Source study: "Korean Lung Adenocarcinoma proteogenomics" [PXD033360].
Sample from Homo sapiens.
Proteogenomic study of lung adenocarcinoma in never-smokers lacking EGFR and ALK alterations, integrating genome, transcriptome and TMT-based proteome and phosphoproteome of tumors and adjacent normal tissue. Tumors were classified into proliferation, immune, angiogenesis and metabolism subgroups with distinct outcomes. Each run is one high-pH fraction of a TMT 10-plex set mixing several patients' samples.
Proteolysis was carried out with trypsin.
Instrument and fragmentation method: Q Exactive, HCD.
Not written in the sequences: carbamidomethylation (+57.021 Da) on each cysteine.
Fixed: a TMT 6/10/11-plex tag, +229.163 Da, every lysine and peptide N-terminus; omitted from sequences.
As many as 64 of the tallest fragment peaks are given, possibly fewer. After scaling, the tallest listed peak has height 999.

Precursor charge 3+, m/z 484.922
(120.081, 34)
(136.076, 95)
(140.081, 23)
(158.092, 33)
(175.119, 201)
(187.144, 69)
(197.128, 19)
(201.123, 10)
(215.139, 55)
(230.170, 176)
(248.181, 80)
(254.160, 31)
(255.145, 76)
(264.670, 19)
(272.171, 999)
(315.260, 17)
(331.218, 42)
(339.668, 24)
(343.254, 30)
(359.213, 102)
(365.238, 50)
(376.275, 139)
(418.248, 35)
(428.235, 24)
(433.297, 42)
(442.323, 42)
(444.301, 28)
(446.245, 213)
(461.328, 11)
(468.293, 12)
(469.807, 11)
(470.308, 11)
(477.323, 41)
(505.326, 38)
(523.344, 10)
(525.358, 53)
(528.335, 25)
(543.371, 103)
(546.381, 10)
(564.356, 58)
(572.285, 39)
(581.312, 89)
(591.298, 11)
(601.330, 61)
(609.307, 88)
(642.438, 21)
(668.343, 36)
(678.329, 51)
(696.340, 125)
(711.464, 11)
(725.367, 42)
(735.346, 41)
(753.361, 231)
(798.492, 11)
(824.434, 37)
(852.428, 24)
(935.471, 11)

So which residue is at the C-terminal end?
The residue is arginine (R).

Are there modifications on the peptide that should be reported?
Negative.

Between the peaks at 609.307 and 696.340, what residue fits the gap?
The step is 87.033; serine (S) has residue mass 87.032 and matches it.

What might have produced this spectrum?
ESYSGVTLDPR (confident)

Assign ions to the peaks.
136.076 Imm-Y | 158.092 y1-NH3 | 175.119 y1 | 187.144 internal-TL-CO | 197.128 internal-TL-H2O | 201.123 internal-VT | 215.139 internal-TL | 230.170 intact tag | 254.160 y2-H2O | 255.145 y2-NH3 | 272.171 y2 | 331.218 a1 | 359.213 b1 | 418.248 a2 | 428.235 b2-H2O | 446.245 b2 | 581.312 a3 | 591.298 b3-H2O | 601.330 y5 | 609.307 b3 | 668.343 a4 | 678.329 b4-H2O | 696.340 b4 | 725.367 a5 | 735.346 b5-H2O | 753.361 b5 | 824.434 a6 | 852.428 b6 | 935.471 b7-H2O